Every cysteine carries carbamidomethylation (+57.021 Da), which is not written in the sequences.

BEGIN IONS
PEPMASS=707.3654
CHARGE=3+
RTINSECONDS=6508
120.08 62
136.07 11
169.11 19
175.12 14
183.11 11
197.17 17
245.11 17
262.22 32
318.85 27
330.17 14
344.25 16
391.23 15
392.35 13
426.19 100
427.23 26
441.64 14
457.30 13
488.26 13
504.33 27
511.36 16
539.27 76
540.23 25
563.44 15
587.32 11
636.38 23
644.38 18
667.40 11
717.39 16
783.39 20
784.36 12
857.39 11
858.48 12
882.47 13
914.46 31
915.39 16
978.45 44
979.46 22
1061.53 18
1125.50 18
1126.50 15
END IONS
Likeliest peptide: [+26.0157]-VANDLPFVLFGGM[+15.9949]NVLESR [90%]
Modified residues: an acetaldehyde adduct on the N-terminus and oxidation on M13
Theoretical neutral mass: 2119.0772 Da
Precursor error: -1.3 ppm
Share of listed intensity explained: 73%
Cleavages seen: 13 of 18
Neutral mass: 2119.074 Da
Residues the ladder does not order: V1-A2, N3-D4, G11-M13, N14-V15
Annotation: imm F at 120.08 | a2 at 169.11 | y1 at 175.12 | b2 at 197.17 | y2-17 at 245.11 | y2 at 262.22 | b6^2+ at 318.85 | y3 at 391.23 | b4 at 426.19 | b4 isotope at 427.23 | y4 at 504.33 | b5 at 539.27 | b5 isotope at 540.23 | y10^2+ at 563.44 | b6 at 636.38 | y6 at 717.39 | b7 at 783.39 | b7 isotope at 784.36 | b8 at 882.47 | y9 at 978.45 | y9 isotope at 979.46 | y10 at 1125.50 | y10 isotope at 1126.50

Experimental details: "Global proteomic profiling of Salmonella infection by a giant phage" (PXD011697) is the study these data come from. Protease used: trypsin. The mass spectrometer was Orbitrap Fusion Lumos. Fragment m/z values are accurate only to about 0.5.